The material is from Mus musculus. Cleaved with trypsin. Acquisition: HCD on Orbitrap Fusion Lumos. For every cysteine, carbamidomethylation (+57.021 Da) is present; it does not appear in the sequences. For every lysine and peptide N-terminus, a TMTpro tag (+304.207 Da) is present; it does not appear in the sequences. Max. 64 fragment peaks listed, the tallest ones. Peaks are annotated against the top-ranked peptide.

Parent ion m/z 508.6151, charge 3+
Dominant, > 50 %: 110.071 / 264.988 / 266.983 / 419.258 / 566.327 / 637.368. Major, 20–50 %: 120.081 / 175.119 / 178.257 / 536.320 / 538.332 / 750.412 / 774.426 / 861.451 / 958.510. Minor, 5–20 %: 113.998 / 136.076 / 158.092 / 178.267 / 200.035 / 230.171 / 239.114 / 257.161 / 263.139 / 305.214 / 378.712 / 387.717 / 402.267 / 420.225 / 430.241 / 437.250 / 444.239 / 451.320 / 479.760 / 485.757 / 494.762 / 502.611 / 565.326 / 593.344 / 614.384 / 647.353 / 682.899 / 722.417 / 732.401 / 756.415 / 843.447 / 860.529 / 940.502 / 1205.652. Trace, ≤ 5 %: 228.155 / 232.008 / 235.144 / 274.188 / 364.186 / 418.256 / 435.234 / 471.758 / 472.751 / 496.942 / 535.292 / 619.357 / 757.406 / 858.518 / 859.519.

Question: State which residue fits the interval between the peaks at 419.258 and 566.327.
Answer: They sit 147.069 apart, and that matches phenylalanine (F) (residue mass 147.068).

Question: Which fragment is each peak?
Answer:
175.119 y1 +R
274.188 y2 +V
437.250 y3 +Y
536.320 y4 +V
637.368 y5 +T
774.426 y6 +H
387.717 y6^2
861.451 y7 +S
958.510 y8 +P
479.760 y8^2
419.258 b1 +N
566.327 b2 +F
750.412 b4 +PS
444.239 b5^2 +H
494.762 b6^2 +T
158.092 y1-NH3
257.161 y2-NH3
420.225 y3-NH3
619.357 y5-H2O
756.415 y6-H2O
757.406 y6-NH3
378.712 y6-H2O^2
843.447 y7-H2O
940.502 y8-H2O
732.401 b4-H2O
435.234 b5-H2O^2
485.757 b6-H2O^2
535.292 b7-H2O^2
538.332 a2
722.417 a4
502.611 precursor-H2O^3
235.144 internal VY-CO
239.114 internal HT
263.139 internal VY
364.186 internal TVY
110.071 imm(H)
120.081 imm(F)
136.076 imm(Y)
305.214 whole tag

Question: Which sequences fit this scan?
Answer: NFPSHTVYVR
Estimated confidence: very high

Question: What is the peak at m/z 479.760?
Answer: At m/z 479.760 the ion is y8^2, which denotes the last 8 residues (PSHTVYVR), charge 2+.

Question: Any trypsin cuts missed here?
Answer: None were missed.